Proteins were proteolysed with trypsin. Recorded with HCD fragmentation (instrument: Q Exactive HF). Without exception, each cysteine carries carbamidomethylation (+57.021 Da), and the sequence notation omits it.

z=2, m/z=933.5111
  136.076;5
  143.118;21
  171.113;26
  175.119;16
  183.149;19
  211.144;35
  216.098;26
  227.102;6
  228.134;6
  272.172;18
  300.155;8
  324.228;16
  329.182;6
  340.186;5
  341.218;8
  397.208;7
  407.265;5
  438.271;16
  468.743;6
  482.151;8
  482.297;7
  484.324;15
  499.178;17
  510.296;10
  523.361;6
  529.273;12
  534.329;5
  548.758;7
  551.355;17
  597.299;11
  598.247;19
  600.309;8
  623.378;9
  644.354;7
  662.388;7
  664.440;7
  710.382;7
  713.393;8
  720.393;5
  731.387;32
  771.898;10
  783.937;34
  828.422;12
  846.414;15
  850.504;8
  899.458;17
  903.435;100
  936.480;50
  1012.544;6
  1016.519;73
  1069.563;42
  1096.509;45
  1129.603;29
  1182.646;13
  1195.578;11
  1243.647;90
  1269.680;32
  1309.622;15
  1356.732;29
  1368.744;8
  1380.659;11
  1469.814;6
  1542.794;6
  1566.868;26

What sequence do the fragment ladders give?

From precursor m/z 933.5111 and charge 2+, the neutral mass comes to 1865.008 Da.

y ladder from the C-terminus, baseline water + proton = 19.018:
y1 175.119: +156.101 = R
y? 484.324: +309.205 = a gap of unknown composition
y? 644.354: +160.030 = C(+57.02)
y? 731.387: +87.033 = S
y? 846.414: +115.027 = D
y? 903.435: +57.021 = G
y? 1016.519: +113.084 = L/I
y? 1129.603: +113.084 = L/I
y? 1243.647: +114.044 = N
y? 1356.732: +113.085 = L/I
y? 1469.814: +113.082 = L/I
y? 1566.868: +97.054 = P
Difference between MH+ and the last y ion: 299.15 = a gap (could be L/I + W, in either order)

b series read N-terminus first; origin at a proton (1.007):
b2 171.113: +170.106 = a gap (could be A + V, or G + L/I, in either order)
b3 300.155: +129.042 = E
b4 397.208: +97.053 = P
b5 510.296: +113.088 = L/I
b6 623.378: +113.082 = L/I
b8 850.504: +227.126 = a gap (could be A + R, or L/I + N, or Q + V, in either order)

Result: (170.106 Da)EPLLNLLGDSC(309.205 Da)R, incomplete where a mass is shown. Any L could be I.

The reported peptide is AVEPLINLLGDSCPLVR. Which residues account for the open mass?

The gap of 170.106 is AV, calculated 170.106.
The gap of 309.205 is PLV, calculated 309.205.
Its calculated mass is 1865.008 Da, and the precursor gives 1865.008.

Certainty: 99%
Fragment ions:
143.118,a2
171.113,b2
175.119,y1
183.149,internal PL-CO
211.144,internal PL
227.102,internal EP
228.134,internal IN
300.155,b3
324.228,internal PLI
340.186,internal EPL
341.218,internal LIN
397.208,b4
438.271,internal PLIN
482.297,a5
484.324,y4
510.296,b5
551.355,internal PLINL
623.378,b6
644.354,y5
664.440,internal PLINLL
720.393,b7-NH3
731.387,y6
783.937,y14++
846.414,y7
850.504,b8
903.435,y8
1016.519,y9
1129.603,y10
1243.647,y11
1356.732,y12
1469.814,y13
1566.868,y14
Likely also present: SQLTYDDIVNTGLANVCPEISSFTR, 3+, precursor 934.12. Ions: b2 216.098, b3 329.182, y5 597.299, y6 710.382, y8 936.480, y9 1096.509, y10 1195.578, y11 1309.622, y12 1380.659